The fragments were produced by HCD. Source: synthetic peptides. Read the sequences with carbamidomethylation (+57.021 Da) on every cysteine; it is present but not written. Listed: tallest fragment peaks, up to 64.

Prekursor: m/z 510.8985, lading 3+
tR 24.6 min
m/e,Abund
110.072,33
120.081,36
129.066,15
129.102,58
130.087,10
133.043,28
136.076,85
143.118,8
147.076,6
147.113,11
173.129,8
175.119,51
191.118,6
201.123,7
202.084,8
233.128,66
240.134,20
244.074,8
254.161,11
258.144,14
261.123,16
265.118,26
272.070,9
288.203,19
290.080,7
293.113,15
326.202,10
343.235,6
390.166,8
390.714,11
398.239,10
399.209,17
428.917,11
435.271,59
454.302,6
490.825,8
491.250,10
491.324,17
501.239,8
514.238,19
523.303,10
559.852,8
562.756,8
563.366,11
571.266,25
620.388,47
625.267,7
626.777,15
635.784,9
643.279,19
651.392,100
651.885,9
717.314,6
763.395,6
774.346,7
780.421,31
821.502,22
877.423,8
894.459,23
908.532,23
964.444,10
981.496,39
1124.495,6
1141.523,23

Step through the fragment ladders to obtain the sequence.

The precursor m/z of 510.8985 at charge 3+ translates to a neutral mass of 1529.674 Da.

Series: y; read from: C-terminus; start: water plus a proton (19.018):
y1 175.119: +156.101 = R
y2 288.203: +113.084 = L/I
y3 435.271: +147.068 = F
y4 563.366: +128.095 = K
y5 620.388: +57.022 = G
y6 780.421: +160.033 = C(+57.02)
y7 894.459: +114.038 = N
y8 981.496: +87.037 = S
y9 1141.523: +160.027 = C(+57.02)
Mass difference, last y ion to MH+: 389.16 = an open gap

From a start of one proton (1.007), the b ions read from the N-terminal end:
b2 261.123: +260.116 = perhaps L/I + M(+15.99), or P + Y (order unknown)
b3 390.166: +129.043 = E

From these steps alone: [260.116]ECSNCGKFLR. Read L as L or I.

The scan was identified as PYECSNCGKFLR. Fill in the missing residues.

260.116 Da is PY, whose residues add up to 260.116.
Calculated mass 1529.676 Da; observed 1529.674 Da.

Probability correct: 99%
Annotation: imm. F 120.08, imm. C(cam) 133.04, imm. Y 136.08, y(1) 175.12, internal SN 202.08, a(2) 233.13, b(2) 261.12, internal YE-28 265.12, internal EC-18 272.07, y(2) 288.20, internal EC 290.08, internal YE 293.11, b(3) 390.17, y(6)^2 390.71, y(3) 435.27, y(8)^2 491.25, y(9)-17^2 562.76, y(4) 563.37, y(9)^2 571.27, y(5) 620.39, y(10)-18^2 626.78, y(10)^2 635.78, y(11)^2 717.31, y(6)-17 763.40, y(6) 780.42, y(7) 894.46, y(8) 981.50, y(9)-17 1124.50, y(9) 1141.52